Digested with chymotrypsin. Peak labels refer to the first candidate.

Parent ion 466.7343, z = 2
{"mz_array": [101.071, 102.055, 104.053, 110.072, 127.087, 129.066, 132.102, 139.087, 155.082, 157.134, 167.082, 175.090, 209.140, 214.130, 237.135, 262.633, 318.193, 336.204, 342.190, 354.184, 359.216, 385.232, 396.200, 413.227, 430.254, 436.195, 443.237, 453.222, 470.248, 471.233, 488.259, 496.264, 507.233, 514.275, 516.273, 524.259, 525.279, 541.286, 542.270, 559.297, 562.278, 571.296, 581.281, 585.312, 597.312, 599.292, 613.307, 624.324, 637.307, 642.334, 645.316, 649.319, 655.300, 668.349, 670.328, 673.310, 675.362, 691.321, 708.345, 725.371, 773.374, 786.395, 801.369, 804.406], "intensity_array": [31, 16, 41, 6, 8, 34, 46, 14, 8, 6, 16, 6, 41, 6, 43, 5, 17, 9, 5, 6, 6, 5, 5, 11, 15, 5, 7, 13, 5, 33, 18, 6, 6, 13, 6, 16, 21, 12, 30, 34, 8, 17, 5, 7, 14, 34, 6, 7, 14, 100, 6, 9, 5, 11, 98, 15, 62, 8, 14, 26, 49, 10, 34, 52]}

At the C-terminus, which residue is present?
That is leucine or isoleucine (L/I).

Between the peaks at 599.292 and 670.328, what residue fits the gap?
That is a gap of 71.036, so it matches alanine (A) (residue mass 71.037).

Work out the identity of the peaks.
132.102 -> y1 | 675.362 -> y6 | 804.406 -> y7 | 129.066 -> b2 | 471.233 -> b5 | 599.292 -> b6 | 670.328 -> b7 | 801.369 -> b8 | 786.395 -> y7-H2O | 453.222 -> b5-H2O | 581.281 -> b6-H2O | 101.071 -> a2 | 443.237 -> a5 | 571.296 -> a6 | 642.334 -> a7 | 773.374 -> a8 | 342.190 -> int(GRQ) | 413.227 -> int(GRQA) | 102.055 -> immonium E | 104.053 -> immonium M

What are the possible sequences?
- GAEGRQAML (high)